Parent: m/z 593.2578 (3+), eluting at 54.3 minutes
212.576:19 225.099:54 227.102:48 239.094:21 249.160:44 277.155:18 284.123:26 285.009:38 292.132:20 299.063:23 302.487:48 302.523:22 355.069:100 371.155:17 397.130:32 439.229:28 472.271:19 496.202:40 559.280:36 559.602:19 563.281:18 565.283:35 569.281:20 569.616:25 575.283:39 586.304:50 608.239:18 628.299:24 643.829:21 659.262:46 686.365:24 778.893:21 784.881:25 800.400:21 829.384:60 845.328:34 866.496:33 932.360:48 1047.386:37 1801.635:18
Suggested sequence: LYQASPADSGEYVC[+119.0041]R
Reliability: fairly confident, 90%
Modified residues: cysteinylation on C14 | Formula: C74H112N20O27S2 | Precursor mass error: +3.8 ppm | Intensity explained: 34% | Bonds covered: 8 of 14 | Species: Homo sapiens
Peak annotations:
212.576 19 n/a
225.099 54 n/a
227.102 48 n/a
239.094 21 n/a
249.160 44 a2
277.155 18 b2
284.123 26 int PAD
285.009 38 n/a
292.132 20 n/a
299.063 23 n/a
302.487 48 n/a
302.523 22 n/a
355.069 100 n/a
371.155 17 int SPAD
397.130 32 y2
439.229 28 n/a
472.271 19 n/a
496.202 40 y3
559.280 36 n/a
559.602 19 n/a
563.281 18 b5
565.283 35 n/a
569.281 20 n/a
569.616 25 n/a
575.283 39 n/a
586.304 50 n/a
608.239 18 y10^2
628.299 24 n/a
643.829 21 n/a
659.262 46 y4
686.365 24 n/a
778.893 21 n/a
784.881 25 n/a
800.400 21 n/a
829.384 60 b8-17
845.328 34 y6
866.496 33 n/a
932.360 48 y7
1047.386 37 y8
1801.635 18 n/a

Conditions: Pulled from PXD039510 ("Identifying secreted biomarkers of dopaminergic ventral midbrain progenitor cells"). Biological source: Homo sapiens. Sample details: method: label-free LC-MS/MS, Q Exactive HF-X. Enzyme: trypsin. Fragmentation: HCD.